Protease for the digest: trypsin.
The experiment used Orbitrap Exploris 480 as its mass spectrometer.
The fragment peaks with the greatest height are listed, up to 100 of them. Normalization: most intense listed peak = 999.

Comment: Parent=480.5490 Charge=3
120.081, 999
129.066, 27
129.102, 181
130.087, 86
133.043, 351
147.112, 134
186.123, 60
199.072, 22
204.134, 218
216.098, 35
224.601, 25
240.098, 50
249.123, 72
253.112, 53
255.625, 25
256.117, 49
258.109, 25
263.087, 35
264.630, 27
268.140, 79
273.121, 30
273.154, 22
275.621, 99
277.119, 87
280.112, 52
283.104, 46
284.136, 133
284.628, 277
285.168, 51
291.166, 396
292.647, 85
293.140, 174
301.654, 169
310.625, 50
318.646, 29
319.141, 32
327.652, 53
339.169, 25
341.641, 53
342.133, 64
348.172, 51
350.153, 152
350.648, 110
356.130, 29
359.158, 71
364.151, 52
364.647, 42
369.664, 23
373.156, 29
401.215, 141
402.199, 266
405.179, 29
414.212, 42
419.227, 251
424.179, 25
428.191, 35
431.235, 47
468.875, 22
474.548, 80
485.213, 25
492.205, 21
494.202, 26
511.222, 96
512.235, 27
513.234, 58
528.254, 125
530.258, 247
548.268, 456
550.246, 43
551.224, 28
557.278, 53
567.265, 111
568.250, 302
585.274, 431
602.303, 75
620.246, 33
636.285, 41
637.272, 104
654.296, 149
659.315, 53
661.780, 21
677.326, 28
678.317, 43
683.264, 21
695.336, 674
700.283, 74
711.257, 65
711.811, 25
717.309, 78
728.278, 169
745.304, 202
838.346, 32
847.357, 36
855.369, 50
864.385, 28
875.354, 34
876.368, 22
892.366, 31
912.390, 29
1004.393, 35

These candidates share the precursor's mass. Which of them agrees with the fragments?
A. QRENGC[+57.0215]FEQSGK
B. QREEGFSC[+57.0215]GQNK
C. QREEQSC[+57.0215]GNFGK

Candidate A, QRENGC[+57.0215]FEQSGK. The number of matched b and y ions is 19 for A, 3 for B and 4 for C.

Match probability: 99%
Peak identities: immonium F (120.081); y1-H2O (129.102); y1-NH3 (130.087); immonium C(cam) (133.043); y1 (147.112); y2-H2O (186.123); y2 (204.134); internal QS (216.098); internal EQ-H2O (240.098); internal FE-CO (249.123); b4-H2O++ (255.625); b4-NH3++ (256.117); internal EQ (258.109); b4++ (264.630); b2-NH3 (268.140); internal QSG (273.121); y3-H2O (273.154); internal FE (277.119); b5-H2O++ (284.136); b5-NH3++ (284.628); b2 (285.168); y3 (291.166); b5++ (293.140); y6-H2O++ (339.169); y6++ (348.172); b6-H2O++ (364.151); b6-NH3++ (364.647); b6++ (373.156); y4-H2O (401.215); y4-NH3 (402.199); internal FEQ (405.179); b3 (414.212); y4 (419.227); y7++ (428.191); precursor-H2O+++ (474.548); b4-NH3 (511.222); b4 (528.254); y5-H2O (530.258); y5 (548.268); a5 (557.278); b5-H2O (567.265); b5-NH3 (568.250); b5 (585.274); y6-H2O (677.326); y6-NH3 (678.317); y6 (695.336); a6 (717.309); b6-NH3 (728.278); b6 (745.304); y7-NH3 (838.346); y7 (855.369); a7 (864.385); b7-NH3 (875.354); b7 (892.366); y8 (912.390); b8-NH3 (1004.393)